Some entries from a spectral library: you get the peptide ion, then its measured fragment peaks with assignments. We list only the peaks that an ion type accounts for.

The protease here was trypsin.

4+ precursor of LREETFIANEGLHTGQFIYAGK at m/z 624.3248
110.07 9 immonium H
120.08 49 immonium F
129.10 28 y1-H2O
136.08 10 immonium Y
147.11 10 y1
204.13 18 y2
275.17 17 y3
438.24 24 y4
528.28 9 b4
601.33 5 a5
611.31 14 b5-H2O
629.32 32 b5
698.38 6 y6
748.40 10 a6
776.39 100 b6
883.47 13 y8
889.48 23 b7
960.52 6 b8
984.51 20 y9
1103.56 10 y10-H2O
1121.58 31 y10
1273.67 5 y12-H2O
1291.68 18 y12
1402.72 11 y13-H2O
1420.73 9 y13
1517.75 15 y14-NH3
1534.77 32 y14
1588.79 20 y15-NH3
1605.80 60 y15
1701.87 5 y16-NH3
1796.90 4 b16
Posterior probability: 0.99